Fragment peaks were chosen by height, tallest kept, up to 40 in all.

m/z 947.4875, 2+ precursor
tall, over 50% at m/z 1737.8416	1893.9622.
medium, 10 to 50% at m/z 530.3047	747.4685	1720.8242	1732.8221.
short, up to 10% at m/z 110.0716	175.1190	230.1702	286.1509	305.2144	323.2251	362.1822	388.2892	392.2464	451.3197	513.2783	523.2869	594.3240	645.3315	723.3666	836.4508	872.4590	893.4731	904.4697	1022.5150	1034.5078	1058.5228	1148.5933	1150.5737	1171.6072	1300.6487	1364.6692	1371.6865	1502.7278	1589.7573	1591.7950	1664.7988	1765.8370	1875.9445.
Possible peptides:
#1 (+304.21)-SMAELGEQVDNLQR [secure, 99%]
Mods: a TMTpro tag on the N-terminus | Theoretical neutral mass: 1892.9587 Da | Explained intensity: 61% | Bonds covered: 12 of 13 | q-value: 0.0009 | Precursor neutral mass: 1892.960 Da | Peptide ends: one end was not made by the enzyme | Residues whose order the peaks leave open: N11-L12
Peak identities: 175.1190 = y1, 530.3047 = y4, 645.3315 = y5, 872.4590 = y7, 1058.5228 = y9, 1171.6072 = y10, 1300.6487 = y11, 1371.6865 = y12, 1502.7278 = y13, 392.2464 = b1, 523.2869 = b2, 594.3240 = b3, 723.3666 = b4, 836.4508 = b5, 893.4731 = b6, 1022.5150 = b7, 1150.5737 = b8, 1364.6692 = b10, 1591.7950 = b12, 286.1509 = y2-17, 513.2783 = y4-17, 1893.9622 = parent, 305.2144 = cleaved tag

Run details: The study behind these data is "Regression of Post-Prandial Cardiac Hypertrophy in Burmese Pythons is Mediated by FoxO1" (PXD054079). The sample analysed here came from Python bivittatus. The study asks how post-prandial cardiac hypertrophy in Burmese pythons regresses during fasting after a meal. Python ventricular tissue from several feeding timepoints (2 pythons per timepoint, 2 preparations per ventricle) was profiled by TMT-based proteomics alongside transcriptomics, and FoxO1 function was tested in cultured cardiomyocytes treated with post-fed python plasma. Experimental condition: material: heart ventricle tissue; mixed: pooled feeding timepoints (TMT multiplex). Digest: trypsin. The instrument was Q Exactive HF-X. Fragment peaks have been charge-reduced to 1+ wherever their charge could be determined.